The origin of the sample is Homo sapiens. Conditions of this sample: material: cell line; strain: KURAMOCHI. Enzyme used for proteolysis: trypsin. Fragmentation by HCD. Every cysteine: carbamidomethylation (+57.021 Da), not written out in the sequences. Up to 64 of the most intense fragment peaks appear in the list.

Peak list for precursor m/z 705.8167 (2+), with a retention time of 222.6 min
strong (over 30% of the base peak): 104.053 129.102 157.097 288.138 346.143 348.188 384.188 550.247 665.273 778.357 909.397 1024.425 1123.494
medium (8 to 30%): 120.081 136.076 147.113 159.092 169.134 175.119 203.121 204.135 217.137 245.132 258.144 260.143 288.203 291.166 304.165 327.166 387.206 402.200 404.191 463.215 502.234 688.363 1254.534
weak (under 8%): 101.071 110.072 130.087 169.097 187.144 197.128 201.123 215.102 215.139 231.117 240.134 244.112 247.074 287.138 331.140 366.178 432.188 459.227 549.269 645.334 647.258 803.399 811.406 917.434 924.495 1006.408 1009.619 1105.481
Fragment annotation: imm(M) at 104.053, a(1) at 129.102, y(1)-NH3 at 130.087, y(1) at 147.113, b(1) at 157.097, int(MV-CO) at 203.121, y(2) at 204.135, int(VD) at 215.102, int(ML-CO) at 217.137, int(MV) at 231.117, int(ML) at 245.132, int(DM) at 247.074, a(2) at 260.143, b(2) at 288.138, y(3) at 291.166, int(MVD) at 346.143, y(4) at 348.188, b(3) at 387.206, int(VDML) at 459.227, y(5) at 463.215, b(4) at 502.234, y(6) at 550.247, y(7)-H2O at 647.258, y(7) at 665.273, y(8) at 778.357, y(9) at 909.397, y(10)-H2O at 1006.408, y(10) at 1024.425, y(11)-H2O at 1105.481, y(11) at 1123.494, y(12) at 1254.534
Proposed sequence: [+43.0058]-IMVDMLDSDGSGK, 0.99
Elemental formula: C56H95N15O23S2; Theoretical neutral mass: 1409.6167 Da; Error: +1.5 ppm